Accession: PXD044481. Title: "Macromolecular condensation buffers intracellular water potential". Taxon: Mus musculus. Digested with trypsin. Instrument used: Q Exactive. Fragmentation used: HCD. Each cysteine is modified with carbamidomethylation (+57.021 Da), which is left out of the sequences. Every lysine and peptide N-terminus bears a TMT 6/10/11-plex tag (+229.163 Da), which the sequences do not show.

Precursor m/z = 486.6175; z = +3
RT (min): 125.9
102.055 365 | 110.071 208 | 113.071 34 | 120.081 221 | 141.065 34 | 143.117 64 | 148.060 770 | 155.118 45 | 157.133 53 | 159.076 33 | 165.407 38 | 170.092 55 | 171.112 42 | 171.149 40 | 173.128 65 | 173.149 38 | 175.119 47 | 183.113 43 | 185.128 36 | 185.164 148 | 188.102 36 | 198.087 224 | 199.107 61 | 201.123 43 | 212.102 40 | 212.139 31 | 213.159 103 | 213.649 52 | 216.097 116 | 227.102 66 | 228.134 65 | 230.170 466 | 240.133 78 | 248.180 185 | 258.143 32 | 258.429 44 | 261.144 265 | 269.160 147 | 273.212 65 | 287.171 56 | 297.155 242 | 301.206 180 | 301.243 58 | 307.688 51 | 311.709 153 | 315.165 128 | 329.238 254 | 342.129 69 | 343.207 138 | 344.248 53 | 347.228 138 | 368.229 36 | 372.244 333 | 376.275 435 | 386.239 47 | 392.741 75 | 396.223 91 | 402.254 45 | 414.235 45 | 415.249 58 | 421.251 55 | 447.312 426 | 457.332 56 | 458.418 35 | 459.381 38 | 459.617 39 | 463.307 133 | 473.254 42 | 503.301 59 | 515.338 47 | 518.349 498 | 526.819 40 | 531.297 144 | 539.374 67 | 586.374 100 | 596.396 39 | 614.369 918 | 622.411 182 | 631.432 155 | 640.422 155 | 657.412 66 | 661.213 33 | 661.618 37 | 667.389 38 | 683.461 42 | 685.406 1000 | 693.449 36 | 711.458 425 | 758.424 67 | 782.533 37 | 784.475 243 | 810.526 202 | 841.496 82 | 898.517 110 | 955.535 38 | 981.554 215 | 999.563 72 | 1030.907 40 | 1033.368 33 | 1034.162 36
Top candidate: AALEAVGGTVVLE - 99%
Formula: C62[13C]4H113N14[15N]O21
Precursor error: -2.3 ppm
Matched intensity: 46%
Bonds covered: 10 of 12
Species: Mus musculus
Peak assignments: 102.055 (immonium E), 148.060 (y1), 198.087 (int GGT-H2O), 216.097 (int GGT), 228.134 (int AVG), 230.170 (tag ion), 240.133 (int GTV-H2O), 258.143 (int GTV), 261.144 (y2), 273.212 (a1), 301.206 (b1), 315.165 (int VGGT), 344.248 (a2), 372.244 (b2), 457.332 (a3), 586.374 (a4), 614.369 (b4), 657.412 (a5), 667.389 (b5-H2O), 685.406 (b5), 784.475 (b6), 841.496 (b7), 898.517 (b8), 981.554 (b9-H2O), 999.563 (b9)